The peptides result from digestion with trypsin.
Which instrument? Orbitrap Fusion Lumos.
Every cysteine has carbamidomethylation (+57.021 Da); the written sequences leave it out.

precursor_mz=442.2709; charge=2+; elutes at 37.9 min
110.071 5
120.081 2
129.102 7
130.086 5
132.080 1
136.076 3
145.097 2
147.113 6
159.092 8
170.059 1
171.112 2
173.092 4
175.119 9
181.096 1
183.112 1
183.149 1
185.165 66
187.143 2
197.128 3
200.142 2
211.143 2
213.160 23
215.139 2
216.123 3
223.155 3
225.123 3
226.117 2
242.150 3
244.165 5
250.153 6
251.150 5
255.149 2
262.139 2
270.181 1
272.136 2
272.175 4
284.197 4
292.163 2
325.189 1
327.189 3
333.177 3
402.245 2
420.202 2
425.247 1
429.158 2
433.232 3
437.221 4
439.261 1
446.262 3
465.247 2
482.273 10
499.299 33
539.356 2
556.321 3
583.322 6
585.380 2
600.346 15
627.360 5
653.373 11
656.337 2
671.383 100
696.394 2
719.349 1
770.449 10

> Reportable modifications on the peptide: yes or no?
No, there is none to report.

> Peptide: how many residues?
The peptide has 9 residues.

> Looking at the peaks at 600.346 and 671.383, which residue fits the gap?
The difference is 71.037, which corresponds to alanine (A), residue mass 71.037.

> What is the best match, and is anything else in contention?
LVAASVPAR - very likely, 90%

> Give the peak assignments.
- internal VA, 171.112
- y1, 175.119
- a2, 185.165
- internal VP, 197.128
- b2, 213.160
- internal VAA, 242.150
- b3, 284.197
- y6-NH3²⁺, 292.163
- y7-H2O²⁺, 327.189
- y4-NH3, 425.247
- y6-NH3, 583.322
- y6, 600.346
- y7-H2O, 653.373
- y7, 671.383
- y8, 770.449

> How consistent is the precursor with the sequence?
Theory gives m/z 442.2716; the error is then -1.6 ppm.

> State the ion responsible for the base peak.
The ion y7 gives the peak at m/z 671.383; it corresponds to the last 7 residues (AASVPAR), charge 1+.

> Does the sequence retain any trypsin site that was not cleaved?
Missed cleavages: none.